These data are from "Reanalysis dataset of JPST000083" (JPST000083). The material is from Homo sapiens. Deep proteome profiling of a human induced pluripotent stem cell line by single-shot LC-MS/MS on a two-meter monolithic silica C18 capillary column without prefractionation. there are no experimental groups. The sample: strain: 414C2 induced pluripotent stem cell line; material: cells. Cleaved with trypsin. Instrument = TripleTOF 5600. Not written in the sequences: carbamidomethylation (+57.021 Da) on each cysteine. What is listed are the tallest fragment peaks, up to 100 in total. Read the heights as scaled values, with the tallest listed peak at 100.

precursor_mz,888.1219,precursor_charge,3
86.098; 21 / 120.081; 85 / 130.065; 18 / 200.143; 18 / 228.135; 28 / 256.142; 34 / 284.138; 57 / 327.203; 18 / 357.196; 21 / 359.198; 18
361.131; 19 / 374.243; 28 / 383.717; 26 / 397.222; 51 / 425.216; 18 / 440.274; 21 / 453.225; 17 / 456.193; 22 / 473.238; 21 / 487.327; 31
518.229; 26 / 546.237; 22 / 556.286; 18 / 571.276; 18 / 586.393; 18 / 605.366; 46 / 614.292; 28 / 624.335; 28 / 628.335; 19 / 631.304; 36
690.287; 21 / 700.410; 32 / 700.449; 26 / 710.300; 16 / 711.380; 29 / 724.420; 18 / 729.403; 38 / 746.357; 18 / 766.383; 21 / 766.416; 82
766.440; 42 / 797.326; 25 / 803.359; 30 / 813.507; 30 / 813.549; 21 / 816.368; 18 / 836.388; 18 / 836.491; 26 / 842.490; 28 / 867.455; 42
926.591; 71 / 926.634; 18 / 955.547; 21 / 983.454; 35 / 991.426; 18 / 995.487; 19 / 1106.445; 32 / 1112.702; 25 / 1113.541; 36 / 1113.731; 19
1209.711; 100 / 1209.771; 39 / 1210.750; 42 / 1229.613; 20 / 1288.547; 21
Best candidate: STSQNLDSGTDLSFPWILNVLNLK 99%
Chemical formula: C119H188N30O39
Calculated mass: 2661.3650 Da
Precursor error: -7.9 ppm
Matched intensity: 37%
Bonds covered: 12 of 23
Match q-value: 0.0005
Protein match: Retinoblastoma-associated protein (RB1, P06400)
Measured neutral mass: 2661.344 Da
Stretches of unproven order: S1-N5, D7-T10, L12-F14, N22-K24
What each peak is: 86.098 imm L/I, 120.081 imm F, 327.203 internal-LNV, 374.243 y(3), 397.222 internal-PWI, 487.327 y(4), 518.229 b(5), 586.393 y(5), 605.366 y(10)²⁺, 631.304 b(6), 700.449 y(6), 813.507 y(7), 836.491 y(14)²⁺, 926.591 y(8), 991.426 b(10), 1106.445 b(11), 1112.702 y(9), 1209.711 y(10), 1288.547 b(13)-H2O